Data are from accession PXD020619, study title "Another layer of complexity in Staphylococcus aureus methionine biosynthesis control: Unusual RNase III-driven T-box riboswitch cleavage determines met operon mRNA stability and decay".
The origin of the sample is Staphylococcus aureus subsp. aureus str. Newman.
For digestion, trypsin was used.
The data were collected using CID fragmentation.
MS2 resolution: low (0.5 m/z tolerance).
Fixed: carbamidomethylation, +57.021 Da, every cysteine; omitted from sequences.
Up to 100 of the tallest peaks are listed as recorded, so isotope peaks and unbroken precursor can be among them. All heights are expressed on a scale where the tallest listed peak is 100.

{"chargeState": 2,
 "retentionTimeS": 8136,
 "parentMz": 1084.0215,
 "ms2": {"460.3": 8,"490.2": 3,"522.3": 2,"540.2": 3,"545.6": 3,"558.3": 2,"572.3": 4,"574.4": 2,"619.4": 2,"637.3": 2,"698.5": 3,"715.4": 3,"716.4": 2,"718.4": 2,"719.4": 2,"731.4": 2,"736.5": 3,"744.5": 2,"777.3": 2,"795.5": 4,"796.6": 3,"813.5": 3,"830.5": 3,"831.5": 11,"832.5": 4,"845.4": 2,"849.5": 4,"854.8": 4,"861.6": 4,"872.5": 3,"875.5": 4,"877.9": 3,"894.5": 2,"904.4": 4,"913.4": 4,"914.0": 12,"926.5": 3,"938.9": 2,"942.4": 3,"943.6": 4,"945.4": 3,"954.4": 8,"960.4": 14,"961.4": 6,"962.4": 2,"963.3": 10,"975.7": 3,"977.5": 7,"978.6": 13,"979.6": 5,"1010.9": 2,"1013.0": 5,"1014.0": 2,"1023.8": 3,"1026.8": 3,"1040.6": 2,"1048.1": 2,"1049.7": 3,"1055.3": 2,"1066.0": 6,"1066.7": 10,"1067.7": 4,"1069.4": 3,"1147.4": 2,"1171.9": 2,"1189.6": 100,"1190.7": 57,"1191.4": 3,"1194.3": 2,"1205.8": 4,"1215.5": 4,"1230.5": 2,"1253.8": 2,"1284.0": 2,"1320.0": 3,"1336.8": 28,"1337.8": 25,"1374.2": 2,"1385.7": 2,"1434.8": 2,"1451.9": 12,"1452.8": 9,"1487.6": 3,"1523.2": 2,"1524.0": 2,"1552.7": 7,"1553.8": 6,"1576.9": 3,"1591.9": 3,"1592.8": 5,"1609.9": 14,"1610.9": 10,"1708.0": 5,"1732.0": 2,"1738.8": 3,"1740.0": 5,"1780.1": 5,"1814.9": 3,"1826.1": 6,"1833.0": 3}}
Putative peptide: EIVSEGTDFPDFDAALAAYK(+8.01)
Match probability: 0.99
Elemental formula: C92[13C]6H143N19[15N]2O34 | Precursor mass error: +1.7 ppm | Share of listed intensity explained: 45% | From protein: Thiol peroxidase (tpx, P66954) | Residues: 143-162 | Organism: Staphylococcus aureus | Observed mass: 2166.028 Da | Order taken from the database: E1-I2, G6-T7, P10-D11, D13-L16, A17-K20
Annotation:
y11	1189.6
y12	1336.8
y15	1609.9
b9-H2O	960.4
b9	978.6
y13	1451.9
b8	831.5
y18++	963.3
y15 isotope	1610.9
y4	460.3
y9	977.5
b9-H2O isotope	961.4
y17	1826.1
b9 isotope	979.6
b16	1708.0
y15-NH3	1592.8
b8 isotope	832.5
y15-H2O	1591.9
y16	1738.8
b15-H2O	1576.9
y8	830.5
b5	558.3